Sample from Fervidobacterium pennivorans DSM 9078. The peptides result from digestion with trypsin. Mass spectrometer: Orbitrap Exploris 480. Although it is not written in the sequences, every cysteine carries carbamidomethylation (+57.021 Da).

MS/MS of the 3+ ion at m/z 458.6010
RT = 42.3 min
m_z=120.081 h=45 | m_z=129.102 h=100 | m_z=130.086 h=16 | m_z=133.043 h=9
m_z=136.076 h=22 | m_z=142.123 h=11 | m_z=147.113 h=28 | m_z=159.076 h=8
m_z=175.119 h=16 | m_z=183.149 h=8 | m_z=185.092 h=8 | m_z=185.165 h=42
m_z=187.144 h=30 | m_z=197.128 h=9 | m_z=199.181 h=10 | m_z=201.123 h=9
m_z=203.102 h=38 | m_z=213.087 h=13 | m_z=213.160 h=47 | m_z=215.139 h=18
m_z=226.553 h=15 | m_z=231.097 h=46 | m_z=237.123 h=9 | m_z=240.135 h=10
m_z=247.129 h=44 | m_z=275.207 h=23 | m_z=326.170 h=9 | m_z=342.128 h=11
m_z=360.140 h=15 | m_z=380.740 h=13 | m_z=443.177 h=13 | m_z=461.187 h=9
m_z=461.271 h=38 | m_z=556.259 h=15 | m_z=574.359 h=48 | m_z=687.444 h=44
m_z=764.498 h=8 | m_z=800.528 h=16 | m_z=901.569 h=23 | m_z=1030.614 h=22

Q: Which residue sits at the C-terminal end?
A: The residue is lysine (K).

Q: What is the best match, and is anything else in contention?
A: ITEETIILGEKK (99%)

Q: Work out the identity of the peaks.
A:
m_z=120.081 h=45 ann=n/a | m_z=129.102 h=100 ann=y1-H2O | m_z=130.086 h=16 ann=y1-NH3 | m_z=133.043 h=9 ann=n/a
m_z=136.076 h=22 ann=n/a | m_z=142.123 h=11 ann=n/a | m_z=147.113 h=28 ann=y1 | m_z=159.076 h=8 ann=n/a
m_z=175.119 h=16 ann=n/a | m_z=183.149 h=8 ann=n/a | m_z=185.092 h=8 ann=n/a | m_z=185.165 h=42 ann=n/a
m_z=187.144 h=30 ann=a2 | m_z=197.128 h=9 ann=b2-H2O | m_z=199.181 h=10 ann=n/a | m_z=201.123 h=9 ann=n/a
m_z=203.102 h=38 ann=n/a | m_z=213.087 h=13 ann=n/a | m_z=213.160 h=47 ann=n/a | m_z=215.139 h=18 ann=b2
m_z=226.553 h=15 ann=n/a | m_z=231.097 h=46 ann=n/a | m_z=237.123 h=9 ann=n/a | m_z=240.135 h=10 ann=n/a
m_z=247.129 h=44 ann=n/a | m_z=275.207 h=23 ann=y2 | m_z=326.170 h=9 ann=b3-H2O | m_z=342.128 h=11 ann=TEE-H2O internal
m_z=360.140 h=15 ann=TEE internal | m_z=380.740 h=13 ann=n/a | m_z=443.177 h=13 ann=n/a | m_z=461.187 h=9 ann=TEET internal
m_z=461.271 h=38 ann=y4 | m_z=556.259 h=15 ann=b5-H2O | m_z=574.359 h=48 ann=y5 | m_z=687.444 h=44 ann=y6
m_z=764.498 h=8 ann=n/a | m_z=800.528 h=16 ann=y7 | m_z=901.569 h=23 ann=y8 | m_z=1030.614 h=22 ann=y9

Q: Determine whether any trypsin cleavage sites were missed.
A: 1, on the C-terminal side of K11.

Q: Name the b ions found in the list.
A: b2.